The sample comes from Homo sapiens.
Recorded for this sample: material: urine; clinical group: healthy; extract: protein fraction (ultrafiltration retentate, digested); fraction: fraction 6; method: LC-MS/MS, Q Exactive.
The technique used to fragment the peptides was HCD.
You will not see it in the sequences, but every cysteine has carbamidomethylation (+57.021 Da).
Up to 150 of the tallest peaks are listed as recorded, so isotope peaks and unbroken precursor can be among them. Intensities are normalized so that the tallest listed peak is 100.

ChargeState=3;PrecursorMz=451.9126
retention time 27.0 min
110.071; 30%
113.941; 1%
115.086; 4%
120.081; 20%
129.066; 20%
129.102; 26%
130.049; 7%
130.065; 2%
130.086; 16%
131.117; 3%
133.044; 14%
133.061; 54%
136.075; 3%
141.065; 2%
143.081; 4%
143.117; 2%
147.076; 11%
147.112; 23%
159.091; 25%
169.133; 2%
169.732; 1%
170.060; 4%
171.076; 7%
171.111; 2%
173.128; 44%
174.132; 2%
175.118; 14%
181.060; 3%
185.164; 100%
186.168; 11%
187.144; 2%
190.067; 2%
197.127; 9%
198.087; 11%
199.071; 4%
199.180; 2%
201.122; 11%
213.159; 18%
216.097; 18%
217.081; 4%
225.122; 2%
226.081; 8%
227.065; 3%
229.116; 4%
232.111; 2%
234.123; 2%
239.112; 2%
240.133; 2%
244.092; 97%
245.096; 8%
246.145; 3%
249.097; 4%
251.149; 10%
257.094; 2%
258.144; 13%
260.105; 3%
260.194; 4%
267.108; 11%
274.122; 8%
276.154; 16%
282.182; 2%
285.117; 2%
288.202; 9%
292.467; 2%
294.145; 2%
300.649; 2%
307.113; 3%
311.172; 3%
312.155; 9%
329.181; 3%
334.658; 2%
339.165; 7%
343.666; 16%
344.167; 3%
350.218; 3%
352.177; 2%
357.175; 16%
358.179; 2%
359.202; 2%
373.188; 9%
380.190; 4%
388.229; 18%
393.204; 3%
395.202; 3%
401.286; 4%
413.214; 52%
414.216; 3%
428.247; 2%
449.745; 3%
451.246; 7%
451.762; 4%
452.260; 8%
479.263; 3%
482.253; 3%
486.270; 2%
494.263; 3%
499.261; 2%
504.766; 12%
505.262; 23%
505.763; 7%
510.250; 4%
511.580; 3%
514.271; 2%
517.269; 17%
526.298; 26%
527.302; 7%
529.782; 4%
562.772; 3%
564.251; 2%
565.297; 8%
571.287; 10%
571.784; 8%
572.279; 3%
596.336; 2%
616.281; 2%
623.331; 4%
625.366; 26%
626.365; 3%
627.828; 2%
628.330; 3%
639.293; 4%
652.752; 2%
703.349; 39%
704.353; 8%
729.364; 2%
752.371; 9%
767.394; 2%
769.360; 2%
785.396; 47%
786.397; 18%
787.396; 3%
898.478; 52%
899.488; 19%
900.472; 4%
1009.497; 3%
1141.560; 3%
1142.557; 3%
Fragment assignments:
185.164: a_2
244.092: int(N(deam)Q)
898.478: y_7
413.214: y_3
785.396: y_6
110.071: immonium H
526.298: y_4
625.366: y_5
129.102: y_1-18
147.112: y_1
505.262: y_8-17^2+
899.488: y_7 13C
786.397: y_6 13C
213.159: b_2
216.097: int(N(deam)Q-28)
357.175: int(LN(deam)Q)
276.154: y_2
130.086: y_1-17
133.044: immonium C(cam)
258.144: y_2-18
504.766: y_8-18^2+
186.168: a_2 13C
267.108: int(HE)
201.122: int(LN(deam)-28)
571.287: y_9^2+
251.149: int(LH)
373.188: int(LCV)
571.784: y_9^2+ 13C
274.122: int(LC)
245.096: int(N(deam)Q) 13C
527.302: y_4 13C
505.763: y_8-17^2+ 13C
229.116: int(LN(deam))
380.190: int(LHE)
510.250: int(CVLH)
249.097: int(HE-18)
414.216: y_3 13C
1141.560: y_9
449.745: y_7^2+
350.218: int(VLH)
626.365: y_5 13C
395.202: y_3-18
260.105: int(CV)
479.263: int(VLHE)
1142.557: y_9 13C
787.396: y_6 13C2
628.330: y_10^2+ 13C
562.772: y_9-17^2+
393.204: y_6^2+
627.828: y_10^2+
232.111: int(CV-28)
486.270: int(LCVL)
729.364: b_6
358.179: int(LN(deam)Q) 13C
239.112: int(HE-28)
Proposed peptide: VLN(deam)QLCVLHEK
How sure: 50%
Runners-up: VLNQ(deam)LCVLHEK, 50%
The peaks do not settle the modification site.
Protein match: Albumin (ALB, P02768) | Organism: Homo sapiens